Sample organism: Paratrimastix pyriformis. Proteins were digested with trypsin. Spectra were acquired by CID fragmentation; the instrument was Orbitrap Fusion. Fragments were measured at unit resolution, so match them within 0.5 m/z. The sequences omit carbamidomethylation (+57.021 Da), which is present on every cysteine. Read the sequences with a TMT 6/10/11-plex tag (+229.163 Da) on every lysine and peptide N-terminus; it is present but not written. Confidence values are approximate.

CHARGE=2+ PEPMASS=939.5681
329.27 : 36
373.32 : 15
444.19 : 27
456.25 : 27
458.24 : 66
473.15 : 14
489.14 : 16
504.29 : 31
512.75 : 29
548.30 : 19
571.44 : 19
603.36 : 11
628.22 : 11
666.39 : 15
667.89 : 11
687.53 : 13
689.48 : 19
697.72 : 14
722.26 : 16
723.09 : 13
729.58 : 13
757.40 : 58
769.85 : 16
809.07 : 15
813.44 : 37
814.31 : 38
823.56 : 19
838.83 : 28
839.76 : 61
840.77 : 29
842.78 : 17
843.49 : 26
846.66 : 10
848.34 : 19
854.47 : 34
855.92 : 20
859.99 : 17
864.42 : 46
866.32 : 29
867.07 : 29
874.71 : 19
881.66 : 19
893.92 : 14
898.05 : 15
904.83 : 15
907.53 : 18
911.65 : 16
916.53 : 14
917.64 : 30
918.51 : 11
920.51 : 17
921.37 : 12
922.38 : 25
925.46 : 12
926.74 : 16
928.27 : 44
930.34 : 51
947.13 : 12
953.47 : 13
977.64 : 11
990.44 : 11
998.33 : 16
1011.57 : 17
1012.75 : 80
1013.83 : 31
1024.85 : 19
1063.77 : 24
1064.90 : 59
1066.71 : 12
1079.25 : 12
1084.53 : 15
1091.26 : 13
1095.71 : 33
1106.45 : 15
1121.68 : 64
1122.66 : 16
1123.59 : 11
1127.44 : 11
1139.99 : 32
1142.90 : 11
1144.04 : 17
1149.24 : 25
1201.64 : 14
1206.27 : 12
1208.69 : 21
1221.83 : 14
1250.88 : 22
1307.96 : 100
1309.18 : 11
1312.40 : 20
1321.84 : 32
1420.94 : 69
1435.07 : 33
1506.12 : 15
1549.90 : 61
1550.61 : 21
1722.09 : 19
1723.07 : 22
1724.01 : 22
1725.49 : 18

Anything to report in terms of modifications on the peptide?
No, there is none to report.

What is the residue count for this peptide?
Its length is 16 residues.

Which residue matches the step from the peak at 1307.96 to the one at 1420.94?
A residue mass of 113.08, that of leucine or isoleucine (L/I), matches the observed gap of 112.98.

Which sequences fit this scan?
VELGEGPIALIIAPTR
Match probability: 99%
Competing matches: nothing close

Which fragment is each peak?
373.32 → y3
444.19 → y4
854.47 → y8
1064.90 → y10
1121.68 → y11
1250.88 → y12
1307.96 → y13
1420.94 → y14
1549.90 → y15
329.27 → b1
458.24 → b2
571.44 → b3
628.22 → b4
757.40 → b5
814.31 → b6
911.65 → b7
1095.71 → b9
1208.69 → b10
1321.84 → b11
1435.07 → b12
1506.12 → b13
729.58 → a5
930.34 → precursor-H2O^2+
1122.66 → y11 M+1

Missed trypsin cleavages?
It has none.

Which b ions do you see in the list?
b1, b2, b3, b4, b5, b6, b7, b9, b10, b11, b12 and b13.